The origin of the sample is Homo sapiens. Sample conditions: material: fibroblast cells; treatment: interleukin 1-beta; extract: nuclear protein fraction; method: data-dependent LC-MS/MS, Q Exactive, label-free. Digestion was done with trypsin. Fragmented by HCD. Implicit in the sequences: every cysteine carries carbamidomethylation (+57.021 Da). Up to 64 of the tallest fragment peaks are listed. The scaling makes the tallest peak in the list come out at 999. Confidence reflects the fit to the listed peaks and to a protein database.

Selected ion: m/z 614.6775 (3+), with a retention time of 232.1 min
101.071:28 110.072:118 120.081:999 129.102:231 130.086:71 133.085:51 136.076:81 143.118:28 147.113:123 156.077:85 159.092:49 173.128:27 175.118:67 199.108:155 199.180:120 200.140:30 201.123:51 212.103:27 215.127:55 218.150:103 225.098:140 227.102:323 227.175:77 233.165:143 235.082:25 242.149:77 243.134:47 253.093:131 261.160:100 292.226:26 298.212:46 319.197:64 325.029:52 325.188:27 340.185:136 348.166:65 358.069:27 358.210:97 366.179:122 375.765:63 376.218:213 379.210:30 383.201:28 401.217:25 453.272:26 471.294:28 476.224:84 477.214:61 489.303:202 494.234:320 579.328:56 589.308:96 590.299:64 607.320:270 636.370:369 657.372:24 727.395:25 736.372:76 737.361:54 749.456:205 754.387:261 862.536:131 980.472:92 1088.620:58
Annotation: {"y1": 147.11, "y2": 218.15, "y3": 319.20, "y4": 376.22, "y5": 489.30, "y6": 636.37, "y7": 749.46, "y8": 862.54, "y10": 1088.62, "b2": 253.09, "b3": 366.18, "b4": 494.23, "b5": 607.32, "b6": 754.39, "b8": 980.47, "y1-18": 129.10, "y1-17": 130.09, "y2-18": 200.14, "y2-17": 201.12, "y4-18": 358.21, "y5-18": 471.29, "b2-18": 235.08, "b3-18": 348.17, "b4-18": 476.22, "b4-17": 477.21, "b5-18": 589.31, "b5-17": 590.30, "b6-18": 736.37, "b6-17": 737.36, "a2": 225.10, "a5": 579.33, "internal PE-28": 199.11, "internal LL-28": 199.18, "internal PE": 227.10, "internal LL": 227.18, "internal LF-28": 233.17, "internal LQ": 242.15, "internal EL": 243.13, "internal LF": 261.16, "internal PEL": 340.19, "internal HLQ": 379.21, "internal PELL": 453.27, "immonium Q": 101.07, "immonium H": 110.07, "immonium F": 120.08}
Best match: N(deam)HLQLFPELLFLGTAK
Certainty: secure, 99%
Elemental formula: C88H136N20O23 | Monoisotopic mass: 1841.0087 Da | Precursor error: +1.1 ppm | Bonds covered: 13 of 15 | Organism: Homo sapiens | Neutral mass: 1841.011 Da | Order not fixed by the main ion series: N1-H2, P7-E8